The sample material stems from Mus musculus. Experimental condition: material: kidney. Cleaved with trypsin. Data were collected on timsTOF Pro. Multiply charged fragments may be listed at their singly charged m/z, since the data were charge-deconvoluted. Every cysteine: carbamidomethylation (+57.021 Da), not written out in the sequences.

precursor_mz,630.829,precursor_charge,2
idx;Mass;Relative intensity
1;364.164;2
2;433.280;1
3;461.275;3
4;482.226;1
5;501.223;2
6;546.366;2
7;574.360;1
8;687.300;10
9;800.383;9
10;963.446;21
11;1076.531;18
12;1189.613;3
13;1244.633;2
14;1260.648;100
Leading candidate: ALIYLWHGCK (secure)
Modified residues: only the fixed ones | Intensity explained: 99% | Order taken from the database: G8-K10
Ions assigned: {"1260.648": "prec", "963.446": "y7", "1076.531": "y8", "687.300": "y5", "800.383": "y6", "461.275": "b4", "1189.613": "y9", "501.223": "y4", "364.164": "y3", "546.366": "a5", "433.280": "a4", "574.360": "b5", "482.226": "y7²⁺"}